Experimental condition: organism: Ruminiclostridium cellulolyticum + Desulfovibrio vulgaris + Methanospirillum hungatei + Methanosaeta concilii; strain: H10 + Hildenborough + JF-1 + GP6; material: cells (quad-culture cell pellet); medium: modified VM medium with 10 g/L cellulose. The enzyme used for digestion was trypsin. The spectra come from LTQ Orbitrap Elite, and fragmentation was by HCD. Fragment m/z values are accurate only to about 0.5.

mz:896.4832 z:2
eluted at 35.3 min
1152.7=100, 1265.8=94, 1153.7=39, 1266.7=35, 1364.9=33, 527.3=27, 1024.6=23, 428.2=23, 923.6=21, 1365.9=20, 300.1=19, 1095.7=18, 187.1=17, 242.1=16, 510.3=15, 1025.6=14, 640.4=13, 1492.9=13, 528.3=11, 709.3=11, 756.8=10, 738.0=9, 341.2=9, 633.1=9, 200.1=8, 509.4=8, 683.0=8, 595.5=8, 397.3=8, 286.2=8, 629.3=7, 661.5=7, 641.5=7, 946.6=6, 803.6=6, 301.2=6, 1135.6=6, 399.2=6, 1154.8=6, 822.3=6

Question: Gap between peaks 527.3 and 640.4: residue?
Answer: Taking the difference yields 113.1, in agreement with leucine or isoleucine (L/I), residue mass 113.1.

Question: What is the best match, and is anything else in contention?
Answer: GEIQVIGATTLNEYRK
Estimated probability: 99%
Not ruled out: n/a

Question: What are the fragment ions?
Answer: 1152.7 y10, 1265.8 y11, 1153.7 y10 13C, 1266.7 y11 13C, 1364.9 y12, 527.3 b5, 1024.6 y8, 428.2 b4, 923.6 y7, 1365.9 y12 13C, 300.1 b3, 1095.7 y9, 187.1 b2, 510.3 b5-NH3, 1025.6 y8 13C, 640.4 b6, 1492.9 y13, 528.3 b5 13C, 709.3 y5, 738.0 y13-H2O^2, 509.4 b5-H2O, 683.0 y12^2, 595.5 y4, 286.2 y2-NH3, 641.5 b6 13C, 803.6 y14^2, 1135.6 y10-NH3, 822.3 y6

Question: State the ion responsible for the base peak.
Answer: You are looking at y10 at m/z 1152.7, which corresponds to the last 10 residues (GATTLNEYRK), charge 1+.

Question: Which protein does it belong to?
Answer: ATPase AAA-2 domain protein (Ccel_0327, B8I5P7, Ruminiclostridium cellulolyticum), residues 309 to 324 (shared; other genes: 1).